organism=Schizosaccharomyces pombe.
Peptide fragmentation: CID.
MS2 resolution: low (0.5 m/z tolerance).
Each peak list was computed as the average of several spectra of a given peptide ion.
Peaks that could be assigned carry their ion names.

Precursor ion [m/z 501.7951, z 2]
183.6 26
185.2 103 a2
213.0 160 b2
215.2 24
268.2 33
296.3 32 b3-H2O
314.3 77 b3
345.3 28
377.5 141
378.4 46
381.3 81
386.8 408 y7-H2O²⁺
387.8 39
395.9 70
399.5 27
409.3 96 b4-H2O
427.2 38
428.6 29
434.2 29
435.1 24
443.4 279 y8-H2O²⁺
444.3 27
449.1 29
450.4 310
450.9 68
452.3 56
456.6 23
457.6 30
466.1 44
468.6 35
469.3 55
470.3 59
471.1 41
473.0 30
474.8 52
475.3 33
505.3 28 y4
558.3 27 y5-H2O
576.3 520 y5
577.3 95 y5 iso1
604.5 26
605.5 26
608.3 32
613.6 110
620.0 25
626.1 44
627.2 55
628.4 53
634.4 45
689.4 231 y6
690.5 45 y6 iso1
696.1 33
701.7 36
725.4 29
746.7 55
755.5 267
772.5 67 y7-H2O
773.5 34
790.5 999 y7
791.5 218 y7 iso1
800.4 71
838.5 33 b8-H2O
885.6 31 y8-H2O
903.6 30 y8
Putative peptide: VLTLAQTEK
Estimated confidence: confident
Modifications: none; Calculated monoisotopic mass: 1001.5757 Da; Bonds covered: 5 of 8; Species: Schizosaccharomyces pombe